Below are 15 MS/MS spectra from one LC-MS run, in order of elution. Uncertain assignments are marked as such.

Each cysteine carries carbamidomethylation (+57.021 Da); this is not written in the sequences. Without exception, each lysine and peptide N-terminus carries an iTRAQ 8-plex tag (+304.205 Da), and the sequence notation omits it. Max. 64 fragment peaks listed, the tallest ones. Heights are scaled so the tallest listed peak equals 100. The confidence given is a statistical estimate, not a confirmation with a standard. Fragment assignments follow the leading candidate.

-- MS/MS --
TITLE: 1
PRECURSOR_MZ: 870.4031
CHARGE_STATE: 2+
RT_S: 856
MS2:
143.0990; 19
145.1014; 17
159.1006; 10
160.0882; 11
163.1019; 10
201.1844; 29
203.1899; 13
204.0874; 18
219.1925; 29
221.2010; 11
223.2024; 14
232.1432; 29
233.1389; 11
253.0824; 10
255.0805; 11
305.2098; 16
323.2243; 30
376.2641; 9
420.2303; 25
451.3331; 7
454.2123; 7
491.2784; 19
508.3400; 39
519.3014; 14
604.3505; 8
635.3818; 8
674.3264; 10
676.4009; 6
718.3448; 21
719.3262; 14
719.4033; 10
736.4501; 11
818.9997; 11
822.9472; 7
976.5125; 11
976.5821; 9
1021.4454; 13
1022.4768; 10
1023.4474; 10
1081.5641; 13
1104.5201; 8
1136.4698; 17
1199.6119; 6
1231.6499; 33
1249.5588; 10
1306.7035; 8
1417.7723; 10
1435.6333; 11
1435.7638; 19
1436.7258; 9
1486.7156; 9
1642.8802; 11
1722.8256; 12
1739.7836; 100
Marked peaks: 232.1432 y2; 718.3448 y7; 1021.4454 y10; 1136.4698 y11; 1249.5588 y12; 491.2784 b2; 604.3505 b3; 1022.4768 b7
Candidates, best first:
  DAIDGMN[+0.9840]GSNLDGR (prob. 70%)

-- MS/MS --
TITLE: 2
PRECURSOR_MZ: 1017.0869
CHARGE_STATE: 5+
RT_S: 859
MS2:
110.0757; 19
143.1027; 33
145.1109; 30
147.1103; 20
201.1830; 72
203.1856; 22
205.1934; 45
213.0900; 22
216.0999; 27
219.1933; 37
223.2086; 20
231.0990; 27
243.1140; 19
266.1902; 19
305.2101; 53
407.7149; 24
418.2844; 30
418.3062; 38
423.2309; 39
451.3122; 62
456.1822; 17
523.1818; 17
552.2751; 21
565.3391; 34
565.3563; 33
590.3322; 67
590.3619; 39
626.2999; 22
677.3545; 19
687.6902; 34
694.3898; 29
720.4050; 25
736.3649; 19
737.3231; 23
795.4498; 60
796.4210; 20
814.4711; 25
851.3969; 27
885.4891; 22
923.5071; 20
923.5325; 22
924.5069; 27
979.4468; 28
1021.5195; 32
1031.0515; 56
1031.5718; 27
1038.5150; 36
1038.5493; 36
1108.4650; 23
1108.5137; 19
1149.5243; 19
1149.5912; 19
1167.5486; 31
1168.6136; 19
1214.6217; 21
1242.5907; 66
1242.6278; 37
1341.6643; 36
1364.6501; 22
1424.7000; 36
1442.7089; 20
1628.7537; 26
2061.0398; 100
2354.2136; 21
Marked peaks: 451.3122 y1; 565.3563 y2; 694.3898 y3; 795.4498 y4; 923.5071 y6; 1038.5493 y7; 1167.5486 y8; 590.3322 b3; 407.7149 b5^2+; 885.4891 b6; 1242.5907 b10; 1341.6643 b11; 1442.7089 b12; 1628.7537 b14; 2061.0398 b15; 1031.0515 b15^2+; 687.6902 b15^3+; 2354.2136 b18; 1021.5195 y7-NH3; 1149.5912 y8-H2O; 1364.6501 y10-H2O; 796.4210 b5-H2O; 1424.7000 b12-H2O; 1168.6136 b18-H2O^2+; 305.2101 whole tag
Candidates, best first:
  IGN[+0.9840]SHAEGGNVTADKPPVEEGQNQEMVTEASQEN[+0.9840]GATENK (prob. 80%)

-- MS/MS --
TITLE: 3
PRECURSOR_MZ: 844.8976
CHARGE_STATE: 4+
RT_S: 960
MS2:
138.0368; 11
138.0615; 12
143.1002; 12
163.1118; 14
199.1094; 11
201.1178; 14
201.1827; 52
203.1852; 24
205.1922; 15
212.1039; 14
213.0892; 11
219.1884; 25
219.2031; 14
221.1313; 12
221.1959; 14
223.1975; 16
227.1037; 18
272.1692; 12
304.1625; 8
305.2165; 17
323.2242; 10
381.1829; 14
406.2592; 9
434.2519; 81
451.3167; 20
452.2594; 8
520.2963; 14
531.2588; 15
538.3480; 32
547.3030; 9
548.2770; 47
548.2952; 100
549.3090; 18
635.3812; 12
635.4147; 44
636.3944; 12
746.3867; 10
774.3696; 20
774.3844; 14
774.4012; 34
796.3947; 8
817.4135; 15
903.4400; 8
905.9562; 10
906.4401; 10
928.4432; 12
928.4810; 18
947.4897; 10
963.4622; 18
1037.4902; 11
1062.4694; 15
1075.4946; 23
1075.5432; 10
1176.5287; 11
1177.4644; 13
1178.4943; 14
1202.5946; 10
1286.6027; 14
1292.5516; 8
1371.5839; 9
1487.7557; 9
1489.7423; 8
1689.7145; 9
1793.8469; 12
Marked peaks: 451.3167 y1; 538.3480 y2; 906.4401 y13^2+; 963.4622 y14^2+; 434.2519 b1; 548.2952 b2; 774.4012 b4; 1371.5839 b21^2+; 796.3947 y11-H2O^2+; 1793.8469 y13-H2O; 928.4810 b6-H2O; 1286.6027 b9-H2O; 406.2592 a1; 520.2963 a2
Candidates, best first:
  ENPEATEQTFNSN[+0.9840]ISRDEMENPSK (prob. 30%)
  ENPEATEQTFNSNISRDEMEN[+0.9840]PSK (prob. 30%)
  ENPEATEQTFN[+0.9840]SNISRDEMENPSK (prob. 10%)
Too few site-determining ions to place the modification firmly.

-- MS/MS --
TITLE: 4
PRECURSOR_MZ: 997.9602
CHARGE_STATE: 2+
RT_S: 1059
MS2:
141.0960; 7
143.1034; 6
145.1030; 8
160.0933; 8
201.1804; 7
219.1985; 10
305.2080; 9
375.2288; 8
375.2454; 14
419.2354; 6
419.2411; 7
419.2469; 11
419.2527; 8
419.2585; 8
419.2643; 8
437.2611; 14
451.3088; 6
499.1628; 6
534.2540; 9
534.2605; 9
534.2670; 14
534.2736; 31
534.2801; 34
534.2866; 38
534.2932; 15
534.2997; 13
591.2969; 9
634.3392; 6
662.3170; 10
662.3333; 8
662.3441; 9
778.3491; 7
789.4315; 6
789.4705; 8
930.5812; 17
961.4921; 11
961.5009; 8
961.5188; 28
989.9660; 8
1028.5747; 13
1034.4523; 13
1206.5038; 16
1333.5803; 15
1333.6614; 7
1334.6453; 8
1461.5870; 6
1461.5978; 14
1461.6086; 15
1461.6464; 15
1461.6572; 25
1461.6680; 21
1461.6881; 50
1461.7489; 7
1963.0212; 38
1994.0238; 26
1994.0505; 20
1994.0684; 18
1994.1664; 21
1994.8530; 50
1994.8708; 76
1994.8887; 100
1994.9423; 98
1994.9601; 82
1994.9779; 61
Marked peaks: 375.2288 y3; 789.4315 y7; 961.4921 y9; 1333.5803 y12; 1461.6680 y14; 419.2527 b1; 534.2801 b2; 591.2969 b3; 662.3441 b4; 1034.4523 b7; 1206.5038 b9; 634.3392 a4; 1994.9423 precursor
Candidates, best first:
  NN[+0.9840]GAPCDGDVLSDVTR (prob. 55%)

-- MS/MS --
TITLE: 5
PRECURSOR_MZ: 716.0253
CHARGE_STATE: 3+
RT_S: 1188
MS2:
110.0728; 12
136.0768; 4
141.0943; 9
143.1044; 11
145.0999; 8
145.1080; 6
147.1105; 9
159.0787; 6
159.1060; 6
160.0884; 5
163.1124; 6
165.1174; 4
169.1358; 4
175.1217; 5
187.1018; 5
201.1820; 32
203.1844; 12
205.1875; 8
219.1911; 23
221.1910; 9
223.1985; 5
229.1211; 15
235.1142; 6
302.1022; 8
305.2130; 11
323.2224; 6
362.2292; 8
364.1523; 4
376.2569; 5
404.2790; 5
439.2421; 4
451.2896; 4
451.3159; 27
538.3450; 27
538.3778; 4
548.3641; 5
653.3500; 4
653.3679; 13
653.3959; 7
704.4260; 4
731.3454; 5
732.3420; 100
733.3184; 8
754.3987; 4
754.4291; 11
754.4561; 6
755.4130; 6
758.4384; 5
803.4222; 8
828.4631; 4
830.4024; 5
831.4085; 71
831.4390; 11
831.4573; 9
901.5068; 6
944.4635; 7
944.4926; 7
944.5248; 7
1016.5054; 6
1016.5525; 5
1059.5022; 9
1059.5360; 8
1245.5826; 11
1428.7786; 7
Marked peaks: 451.3159 y1; 538.3450 y2; 653.3679 y3; 754.4291 y4; 901.5068 y5; 1016.5054 y6; 362.2292 b1; 732.3420 b5; 831.4085 b6; 944.4926 b7; 1059.5360 b8; 1245.5826 b10; 305.2130 whole tag
Candidates, best first:
  GTD[-18.0106]GDVIDADFTDSK (prob. 35%)
  GTDGD[-18.0106]VIDADFTDSK (prob. 30%)
  GT[-18.0106]DGDVIDADFTDSK (prob. 25%)
Too few site-determining ions to place the modification firmly.

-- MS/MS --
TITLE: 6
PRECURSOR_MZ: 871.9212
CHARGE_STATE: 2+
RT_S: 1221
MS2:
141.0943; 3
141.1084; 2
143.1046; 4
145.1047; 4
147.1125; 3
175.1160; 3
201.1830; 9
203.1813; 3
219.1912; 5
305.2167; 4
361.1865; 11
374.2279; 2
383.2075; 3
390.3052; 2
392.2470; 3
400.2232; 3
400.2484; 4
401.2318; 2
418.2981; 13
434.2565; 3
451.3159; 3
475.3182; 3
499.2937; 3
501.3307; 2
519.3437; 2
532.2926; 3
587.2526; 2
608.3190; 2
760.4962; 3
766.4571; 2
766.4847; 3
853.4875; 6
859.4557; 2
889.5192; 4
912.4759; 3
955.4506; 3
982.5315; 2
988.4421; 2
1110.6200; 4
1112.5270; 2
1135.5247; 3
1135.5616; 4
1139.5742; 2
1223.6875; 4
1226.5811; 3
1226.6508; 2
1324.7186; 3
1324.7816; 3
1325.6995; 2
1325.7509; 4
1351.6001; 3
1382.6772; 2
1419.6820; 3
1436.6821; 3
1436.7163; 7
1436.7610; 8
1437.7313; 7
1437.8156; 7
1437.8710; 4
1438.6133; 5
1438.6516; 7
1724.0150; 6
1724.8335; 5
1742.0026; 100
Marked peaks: 175.1160 y1; 361.1865 y3; 988.4421 y9; 1135.5247 y10; 1351.6001 y12; 392.2470 b1; 608.3190 b3; 955.4506 b6; 1139.5742 b8; 1382.6772 b10; 587.2526 y5-NH3
Candidates, best first:
  SSEFEAAIQN[+0.9840]GER (prob. 35%)

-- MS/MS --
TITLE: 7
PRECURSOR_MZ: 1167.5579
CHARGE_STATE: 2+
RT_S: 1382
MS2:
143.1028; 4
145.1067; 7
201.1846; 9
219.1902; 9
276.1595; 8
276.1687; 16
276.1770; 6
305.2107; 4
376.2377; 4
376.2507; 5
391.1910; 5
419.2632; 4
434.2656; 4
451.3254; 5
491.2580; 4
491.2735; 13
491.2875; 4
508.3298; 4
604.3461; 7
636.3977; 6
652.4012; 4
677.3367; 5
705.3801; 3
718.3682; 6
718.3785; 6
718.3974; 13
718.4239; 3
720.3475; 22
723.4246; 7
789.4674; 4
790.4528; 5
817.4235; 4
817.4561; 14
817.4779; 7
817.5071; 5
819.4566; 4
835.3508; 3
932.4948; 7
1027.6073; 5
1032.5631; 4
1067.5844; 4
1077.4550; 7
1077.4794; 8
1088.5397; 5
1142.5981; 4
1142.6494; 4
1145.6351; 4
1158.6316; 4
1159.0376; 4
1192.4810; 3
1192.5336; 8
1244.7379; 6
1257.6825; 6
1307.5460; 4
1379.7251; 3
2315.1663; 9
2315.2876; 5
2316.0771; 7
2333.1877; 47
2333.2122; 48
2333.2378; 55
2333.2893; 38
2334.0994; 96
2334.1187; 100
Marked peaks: 276.1687 y2; 391.1910 y3; 720.3475 y6; 1077.4794 y9; 1307.5460 y11; 376.2507 b1; 491.2735 b2; 718.3974 b4; 817.4779 b5; 1027.6073 b7; 1142.6494 b8; 1257.6825 b9; 1159.0376 precursor-NH3^2+; 305.2107 whole tag
Candidates, best first:
  ADLNVPLDDNQN[+0.9840]ITDDTR (prob. 80%)
  ADLNVPLDDN[+0.9840]QNITDDTR (prob. 10%)
  ADLNVPLDDNQ[+0.9840]NITDDTR (prob. 10%)
Too few site-determining ions to place the modification firmly.

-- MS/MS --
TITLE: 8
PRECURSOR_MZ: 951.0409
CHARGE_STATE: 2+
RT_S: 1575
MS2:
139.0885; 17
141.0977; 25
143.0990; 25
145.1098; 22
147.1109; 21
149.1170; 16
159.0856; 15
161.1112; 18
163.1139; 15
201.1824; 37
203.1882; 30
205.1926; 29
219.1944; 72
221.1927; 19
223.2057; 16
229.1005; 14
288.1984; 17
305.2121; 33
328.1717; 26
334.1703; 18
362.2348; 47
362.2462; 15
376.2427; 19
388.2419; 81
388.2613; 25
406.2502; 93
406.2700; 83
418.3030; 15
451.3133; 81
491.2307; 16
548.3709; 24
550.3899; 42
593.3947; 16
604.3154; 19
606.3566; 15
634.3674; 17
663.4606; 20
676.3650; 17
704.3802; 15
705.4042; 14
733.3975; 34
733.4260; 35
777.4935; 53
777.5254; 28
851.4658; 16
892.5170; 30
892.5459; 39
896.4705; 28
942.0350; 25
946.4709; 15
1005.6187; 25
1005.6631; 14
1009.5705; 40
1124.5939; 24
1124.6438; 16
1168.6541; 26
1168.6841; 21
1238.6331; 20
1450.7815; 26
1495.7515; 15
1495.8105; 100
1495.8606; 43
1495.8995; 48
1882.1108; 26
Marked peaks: 451.3133 y1; 550.3899 y2; 663.4606 y3; 777.5254 y4; 892.5459 y5; 1005.6187 y6; 1168.6841 y7; 1495.8606 y10; 733.4260 b4; 896.4705 b5; 1009.5705 b6; 1124.5939 b7; 1238.6331 b8; 1450.7815 b10; 606.3566 a3; 942.0350 precursor-H2O^2+; 491.2307 internal PMVY; 604.3154 internal PMVYL; 305.2121 whole tag
Candidates, best first:
  TPMVYLN[+0.9840]NIVK (prob. 98%)
Order not shown by the fragments: P2-V4

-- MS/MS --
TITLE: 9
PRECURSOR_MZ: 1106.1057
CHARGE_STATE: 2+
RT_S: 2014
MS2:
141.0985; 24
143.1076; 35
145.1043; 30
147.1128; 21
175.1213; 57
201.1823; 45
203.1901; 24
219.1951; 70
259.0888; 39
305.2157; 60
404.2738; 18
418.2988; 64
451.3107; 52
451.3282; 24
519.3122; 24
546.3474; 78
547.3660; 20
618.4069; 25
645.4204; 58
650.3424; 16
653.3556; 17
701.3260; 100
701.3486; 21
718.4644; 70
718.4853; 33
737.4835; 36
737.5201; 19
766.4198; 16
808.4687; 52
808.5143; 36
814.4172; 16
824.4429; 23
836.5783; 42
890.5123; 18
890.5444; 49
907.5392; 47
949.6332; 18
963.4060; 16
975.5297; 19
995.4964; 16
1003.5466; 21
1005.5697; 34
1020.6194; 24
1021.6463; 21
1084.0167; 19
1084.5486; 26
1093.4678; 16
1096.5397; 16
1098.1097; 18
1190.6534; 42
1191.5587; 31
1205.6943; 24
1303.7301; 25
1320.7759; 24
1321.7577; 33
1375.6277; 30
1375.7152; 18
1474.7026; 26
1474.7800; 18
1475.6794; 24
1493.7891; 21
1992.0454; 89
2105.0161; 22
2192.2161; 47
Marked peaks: 451.3107 y1; 718.4853 y4; 890.5123 y6; 1005.5697 y7; 418.2988 b1; 546.3474 b2; 645.4204 b3; 808.4687 b4; 907.5392 b5; 1020.6194 b6; 1493.7891 b11; 547.3660 y2-NH3; 824.4429 y13-H2O^2+; 890.5444 b5-NH3; 1303.7301 b9-H2O
Candidates, best first:
  LQVYVLGQ[+0.9840]N[+0.9840]GDGPLK (prob. 50%)
  LQVYVLGQN[+0.9840]GDGPLK selected as M+1 (prob. 45%)
A deamidated peptide is hard to tell from a heavier isotope of the unmodified one.

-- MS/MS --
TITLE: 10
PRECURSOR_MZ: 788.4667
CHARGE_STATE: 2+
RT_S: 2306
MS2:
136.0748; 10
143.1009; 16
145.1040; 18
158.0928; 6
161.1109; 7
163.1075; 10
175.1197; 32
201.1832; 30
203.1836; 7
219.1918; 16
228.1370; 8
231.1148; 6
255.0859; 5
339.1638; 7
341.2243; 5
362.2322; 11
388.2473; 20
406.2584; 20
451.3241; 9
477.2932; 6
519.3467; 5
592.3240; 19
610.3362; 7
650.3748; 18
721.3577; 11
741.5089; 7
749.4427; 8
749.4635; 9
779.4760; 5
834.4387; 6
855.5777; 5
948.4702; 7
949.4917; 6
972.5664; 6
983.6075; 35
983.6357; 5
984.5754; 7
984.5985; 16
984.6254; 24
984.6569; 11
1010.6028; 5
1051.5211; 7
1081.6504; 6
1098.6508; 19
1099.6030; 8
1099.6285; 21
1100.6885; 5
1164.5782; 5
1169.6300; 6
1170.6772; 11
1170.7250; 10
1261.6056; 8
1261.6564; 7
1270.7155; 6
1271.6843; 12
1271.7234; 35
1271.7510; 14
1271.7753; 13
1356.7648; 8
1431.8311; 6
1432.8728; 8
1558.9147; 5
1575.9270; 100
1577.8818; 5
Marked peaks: 175.1197 y1; 741.5089 y6; 983.6357 y8; 1098.6508 y9; 406.2584 b1; 477.2932 b2; 592.3240 b3; 721.3577 b4; 834.4387 b5; 158.0928 y1-NH3; 1270.7155 b9-NH3; 779.4760 precursor-NH3^2+; 1271.7234 b9-NH3 13C
Candidates, best first:
  TAN[+0.9840]ELNLLILR selected as M+1 (prob. 70%)
  TAN[+0.9840]ELN[+0.9840]LLILR (prob. 20%)
A deamidated peptide is hard to tell from a heavier isotope of the unmodified one.

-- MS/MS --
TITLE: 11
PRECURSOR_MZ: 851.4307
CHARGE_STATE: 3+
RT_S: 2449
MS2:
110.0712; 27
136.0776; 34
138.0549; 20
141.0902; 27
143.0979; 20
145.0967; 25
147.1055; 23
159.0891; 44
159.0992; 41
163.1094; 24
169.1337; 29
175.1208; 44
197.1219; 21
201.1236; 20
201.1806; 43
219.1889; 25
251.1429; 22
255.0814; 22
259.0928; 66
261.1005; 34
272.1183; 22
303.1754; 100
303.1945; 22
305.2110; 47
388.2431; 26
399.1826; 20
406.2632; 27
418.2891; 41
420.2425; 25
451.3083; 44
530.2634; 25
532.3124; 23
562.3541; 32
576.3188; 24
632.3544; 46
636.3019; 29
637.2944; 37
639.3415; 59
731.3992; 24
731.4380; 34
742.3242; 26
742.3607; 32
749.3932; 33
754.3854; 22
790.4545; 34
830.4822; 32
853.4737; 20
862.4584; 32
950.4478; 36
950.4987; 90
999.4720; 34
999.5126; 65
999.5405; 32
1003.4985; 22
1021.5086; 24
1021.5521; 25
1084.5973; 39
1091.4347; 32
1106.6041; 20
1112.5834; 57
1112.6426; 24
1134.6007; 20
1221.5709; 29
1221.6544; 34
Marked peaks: 175.1208 y1; 303.1754 y2; 636.3019 y5; 749.3932 y6; 862.4584 y7; 999.5126 b7; 1112.5834 b8; 1084.5973 a8; 305.2110 whole tag
Candidates, best first:
  NLQN[-17.0265]GQGLFTSDQILFADQR (prob. 10%)
  N[-17.0265]LQNGQGLFTSDQILFADQR (prob. 10%)
  NLQ[-17.0265]NGQGLFTSDQILFADQR (prob. 5%)
  NLQNGQ[-17.0265]GLFTSDQILFADQR (prob. 5%)
Too few site-determining ions to place the modification firmly.

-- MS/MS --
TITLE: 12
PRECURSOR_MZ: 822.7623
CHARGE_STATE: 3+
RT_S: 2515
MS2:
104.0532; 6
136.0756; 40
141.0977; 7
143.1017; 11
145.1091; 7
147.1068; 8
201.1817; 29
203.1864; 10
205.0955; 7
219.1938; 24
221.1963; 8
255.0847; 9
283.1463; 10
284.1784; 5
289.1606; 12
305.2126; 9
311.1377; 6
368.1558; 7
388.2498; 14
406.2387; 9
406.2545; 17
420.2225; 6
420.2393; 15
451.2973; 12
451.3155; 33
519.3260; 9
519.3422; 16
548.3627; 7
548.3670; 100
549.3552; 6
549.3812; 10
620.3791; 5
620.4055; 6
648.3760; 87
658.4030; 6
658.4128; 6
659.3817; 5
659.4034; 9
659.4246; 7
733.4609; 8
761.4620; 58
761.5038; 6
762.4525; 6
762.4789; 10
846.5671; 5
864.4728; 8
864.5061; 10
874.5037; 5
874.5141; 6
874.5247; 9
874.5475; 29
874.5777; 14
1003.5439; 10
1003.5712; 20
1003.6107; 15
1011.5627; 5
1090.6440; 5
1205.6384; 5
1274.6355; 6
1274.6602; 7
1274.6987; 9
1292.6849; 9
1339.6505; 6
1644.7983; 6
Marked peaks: 451.3155 y1; 548.3670 y2; 864.5061 y5; 1011.5627 y6; 406.2545 b1; 519.3422 b2; 648.3760 b3; 761.4620 b4; 874.5475 b5; 1003.6107 b6; 1090.6440 b7; 1205.6384 b8; 1292.6849 b9; 658.4128 y3-H2O; 659.4034 y3-NH3; 1274.6602 b9-H2O; 620.3791 a3; 205.0955 internal FG; 311.1377 internal YF; 368.1558 internal YFG; 104.0532 immonium M; 136.0756 immonium Y; 305.2126 whole tag
Candidates, best first:
  TLELLESN[+0.9840]SYFGMQPK (prob. 95%)
Order not shown by the fragments: G12-Q14

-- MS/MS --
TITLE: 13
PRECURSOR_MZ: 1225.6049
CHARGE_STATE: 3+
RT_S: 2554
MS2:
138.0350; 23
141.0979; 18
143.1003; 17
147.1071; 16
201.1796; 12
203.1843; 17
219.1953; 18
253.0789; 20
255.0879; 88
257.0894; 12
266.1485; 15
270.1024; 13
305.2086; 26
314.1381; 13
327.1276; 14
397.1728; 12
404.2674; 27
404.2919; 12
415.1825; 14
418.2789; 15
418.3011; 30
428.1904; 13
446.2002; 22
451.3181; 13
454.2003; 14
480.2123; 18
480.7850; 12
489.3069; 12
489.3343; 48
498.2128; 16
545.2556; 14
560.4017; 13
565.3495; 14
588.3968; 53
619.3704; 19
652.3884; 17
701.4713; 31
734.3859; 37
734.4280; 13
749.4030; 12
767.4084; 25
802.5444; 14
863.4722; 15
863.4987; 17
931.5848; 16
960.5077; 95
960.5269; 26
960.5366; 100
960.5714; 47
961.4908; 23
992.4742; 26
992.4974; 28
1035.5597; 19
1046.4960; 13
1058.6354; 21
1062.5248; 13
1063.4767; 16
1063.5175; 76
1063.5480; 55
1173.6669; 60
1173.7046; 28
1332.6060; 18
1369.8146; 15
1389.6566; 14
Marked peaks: 451.3181 y1; 652.3884 y4; 863.4987 y6; 960.5366 y7; 960.5269 y16^2+; 619.3704 b3; 734.3859 b4; 992.4974 b7; 1063.5175 b8; 1389.6566 b12; 749.4030 y5-NH3; 1046.4960 b8-NH3; 327.1276 internal PGDG; 415.1825 internal PTDT
Candidates, best first:
  VSQN[+0.9840]GSNAPGDGFAFFIAPTDTTIPPNSGGK selected as M+1 (prob. 80%)

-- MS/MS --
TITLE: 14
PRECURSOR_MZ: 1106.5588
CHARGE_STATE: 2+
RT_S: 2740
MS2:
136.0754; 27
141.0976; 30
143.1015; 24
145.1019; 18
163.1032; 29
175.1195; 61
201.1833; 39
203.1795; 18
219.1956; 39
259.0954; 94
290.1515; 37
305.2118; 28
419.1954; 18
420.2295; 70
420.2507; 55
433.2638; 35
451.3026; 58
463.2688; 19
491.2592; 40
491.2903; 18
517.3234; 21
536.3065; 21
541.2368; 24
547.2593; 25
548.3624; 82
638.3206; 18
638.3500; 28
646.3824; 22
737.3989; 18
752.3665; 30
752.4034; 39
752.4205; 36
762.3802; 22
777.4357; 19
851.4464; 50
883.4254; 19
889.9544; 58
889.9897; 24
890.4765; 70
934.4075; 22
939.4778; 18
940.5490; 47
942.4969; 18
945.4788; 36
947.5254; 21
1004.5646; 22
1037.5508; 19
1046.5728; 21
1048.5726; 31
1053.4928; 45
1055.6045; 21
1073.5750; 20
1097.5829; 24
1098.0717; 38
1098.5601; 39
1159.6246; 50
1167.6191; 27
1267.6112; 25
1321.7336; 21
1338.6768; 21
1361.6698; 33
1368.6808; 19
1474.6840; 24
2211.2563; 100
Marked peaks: 175.1195 y1; 290.1515 y2; 419.1954 y3; 1159.6246 y10; 1361.6698 y12; 638.3500 b3; 851.4464 b5; 1368.6808 b10; 1097.5829 precursor-H2O^2+; 1098.0717 precursor-NH3^2+; 305.2118 whole tag
Candidates, best first:
  DAFNVSDLTTALIQEN[+0.9840]R (prob. 65%)

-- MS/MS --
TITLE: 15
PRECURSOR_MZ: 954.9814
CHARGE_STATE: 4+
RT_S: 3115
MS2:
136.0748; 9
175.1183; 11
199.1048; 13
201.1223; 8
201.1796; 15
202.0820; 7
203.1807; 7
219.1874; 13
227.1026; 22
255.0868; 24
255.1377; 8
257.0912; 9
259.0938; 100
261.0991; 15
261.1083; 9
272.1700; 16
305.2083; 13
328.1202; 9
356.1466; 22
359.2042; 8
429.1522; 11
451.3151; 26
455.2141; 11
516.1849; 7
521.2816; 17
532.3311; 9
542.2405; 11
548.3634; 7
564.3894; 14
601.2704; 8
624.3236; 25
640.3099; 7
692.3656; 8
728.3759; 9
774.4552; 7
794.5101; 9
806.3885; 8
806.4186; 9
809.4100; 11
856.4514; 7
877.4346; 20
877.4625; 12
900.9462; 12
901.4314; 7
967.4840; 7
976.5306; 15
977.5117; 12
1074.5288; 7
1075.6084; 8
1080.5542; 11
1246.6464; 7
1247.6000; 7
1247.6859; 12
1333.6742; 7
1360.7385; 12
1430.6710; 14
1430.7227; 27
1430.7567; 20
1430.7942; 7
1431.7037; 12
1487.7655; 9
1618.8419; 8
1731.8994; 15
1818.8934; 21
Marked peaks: 175.1183 y1; 272.1700 y2; 692.3656 y6; 806.4186 y7; 877.4625 y8; 976.5306 y9; 1075.6084 y10; 1333.6742 y12; 1430.7227 y13; 521.2816 b2; 624.3236 b9^2+; 1360.7385 b10; 809.4100 b13^2+; 1731.8994 b14; 1818.8934 b15; 1080.5542 b18^2+; 900.9462 b15-H2O^2+; 901.4314 b15-NH3^2+; 356.1466 internal PEE; 455.2141 internal PEEV; 136.0748 immonium Y
Candidates, best first:
  TDSRPSIAN[+0.9840]LAGENSIIDNLPEEVVANSYGLPR (prob. 85%)
Order not shown by the fragments: T1-D2, S3-N9, A11-E13, I16-D18, N19-L20, S28-L31

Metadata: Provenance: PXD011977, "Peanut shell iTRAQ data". Organism(s): Arachis hypogaea. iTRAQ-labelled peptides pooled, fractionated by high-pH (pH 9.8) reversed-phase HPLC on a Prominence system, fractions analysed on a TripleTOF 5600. Experimental condition: run type: fraction series; material: shell; extract: high-pH reversed-phase peptide fraction; itraq channels: mixed treatment conditions. Digested with trypsin. MS instrument: TripleTOF 5600.